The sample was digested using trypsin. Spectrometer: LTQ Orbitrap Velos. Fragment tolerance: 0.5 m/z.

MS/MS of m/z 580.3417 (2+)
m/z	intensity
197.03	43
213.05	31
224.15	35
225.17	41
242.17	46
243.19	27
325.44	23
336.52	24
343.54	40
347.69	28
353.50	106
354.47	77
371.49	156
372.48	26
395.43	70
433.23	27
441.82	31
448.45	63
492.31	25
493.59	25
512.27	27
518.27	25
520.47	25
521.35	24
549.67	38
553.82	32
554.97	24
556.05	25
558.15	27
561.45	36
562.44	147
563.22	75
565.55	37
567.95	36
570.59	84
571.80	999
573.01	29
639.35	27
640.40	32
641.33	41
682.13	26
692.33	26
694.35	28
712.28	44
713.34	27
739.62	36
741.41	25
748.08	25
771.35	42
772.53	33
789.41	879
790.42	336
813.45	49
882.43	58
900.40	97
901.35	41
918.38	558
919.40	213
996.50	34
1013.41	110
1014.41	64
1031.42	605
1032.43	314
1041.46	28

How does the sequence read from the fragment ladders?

The precursor's neutral mass is 1158.669 Da, given m/z 580.3417 and charge 2+.

Reading the y ions from the C-terminus, with water plus a proton (19.018) as the start:
y(n) 692.33: +673.31 = an open gap
y(n) 789.41: +97.08 = P
y(n) 918.38: +128.97 = E
y(n) 1031.42: +113.04 = L/I
Difference between MH+ and the last y ion: 128.26 = K/Q

The b series is read from the N-terminus and starts from a proton (1.007):
b(n) 371.49: +370.48 = an open gap
b(n) 712.28: +340.79 = an open gap
b(n) 813.45: +101.17 = T
b(n) 900.40: +86.95 = S
b(n) 1013.41: +113.01 = L/I
MH+ minus water minus the last b ion: 128.26 = K/Q

Between the cleavages of b 712.28 and y 692.33, by the precursor mass: 243.93 = possibly D + E, or F + P, or L/I + M, or M(+15.99) + P

These steps get as far as (K/Q)LEP{243.93}TSL(K/Q), leaving the gaps open. L stands for leucine or isoleucine, which have the same mass.

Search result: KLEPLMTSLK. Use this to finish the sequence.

243.93 = LM (calculated 244.125)
Total: 1158.668 Da calculated, 1158.669 Da from the precursor.

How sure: 99%
Matched peaks:
m/z 692.33: y6+
m/z 789.41: y7+
m/z 918.38: y8+
m/z 1031.42: y9+
m/z 371.49: b3+
m/z 712.28: b6+
m/z 813.45: b7+
m/z 900.40: b8+
m/z 1013.41: b9+
m/z 771.35: y7-H2O+
m/z 224.15: b2-H2O+
m/z 225.17: b2-NH3+
m/z 694.35: b6-H2O+
m/z 882.43: b8-H2O+
m/z 996.50: b9-NH3+
m/z 372.48: b3+ isotope
m/z 790.42: y7+ isotope
m/z 919.40: y8+ isotope
m/z 1032.43: y9+ isotope